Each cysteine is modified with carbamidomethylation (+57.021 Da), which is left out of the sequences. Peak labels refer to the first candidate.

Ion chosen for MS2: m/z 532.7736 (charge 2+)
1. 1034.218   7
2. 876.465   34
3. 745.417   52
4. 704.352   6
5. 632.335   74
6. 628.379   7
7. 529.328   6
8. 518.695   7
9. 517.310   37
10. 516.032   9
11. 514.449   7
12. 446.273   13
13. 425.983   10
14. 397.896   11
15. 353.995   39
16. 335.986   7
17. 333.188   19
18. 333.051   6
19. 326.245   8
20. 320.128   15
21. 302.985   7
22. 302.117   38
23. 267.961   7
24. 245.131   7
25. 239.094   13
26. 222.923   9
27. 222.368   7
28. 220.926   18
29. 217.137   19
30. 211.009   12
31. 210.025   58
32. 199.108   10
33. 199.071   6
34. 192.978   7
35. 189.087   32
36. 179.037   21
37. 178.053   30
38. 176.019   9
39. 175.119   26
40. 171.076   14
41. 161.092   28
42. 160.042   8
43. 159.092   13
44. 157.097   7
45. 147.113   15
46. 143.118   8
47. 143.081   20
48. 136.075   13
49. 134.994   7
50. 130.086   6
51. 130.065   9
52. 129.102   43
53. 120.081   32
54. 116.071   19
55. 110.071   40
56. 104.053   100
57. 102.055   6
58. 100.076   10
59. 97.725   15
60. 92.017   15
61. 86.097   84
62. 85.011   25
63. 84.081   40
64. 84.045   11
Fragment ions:
175.119: y1 +R
333.188: y3 +AS
446.273: y4 +L
517.310: y5 +A
632.335: y6 +D
745.417: y7 +L
876.465: y8 +M
189.087: b2 +ST
320.128: b3 +M
171.076: b2-18
302.117: b3-18
161.092: a2
217.137: internal-ML-28
245.131: internal-ML
86.097: immonium L/I
104.053: immonium M
Call: STMLDALASR - 99%
Mods: none
Monoisotopic mass: 1063.5332 Da
Share of listed intensity explained: 46%
Backbone bonds with an ion: 7 of 9
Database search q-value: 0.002
Source protein: ABC transporter G family member 11 (ABCG11, Q8RXN0)
Protein positions: 94-103
Observed mass: 1063.533 Da

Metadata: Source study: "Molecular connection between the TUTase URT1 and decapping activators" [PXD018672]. The sample originates from Arabidopsis thaliana. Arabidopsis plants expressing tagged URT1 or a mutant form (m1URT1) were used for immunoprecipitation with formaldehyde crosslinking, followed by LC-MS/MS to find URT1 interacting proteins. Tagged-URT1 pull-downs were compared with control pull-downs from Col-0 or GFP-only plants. Digestion protease: trypsin.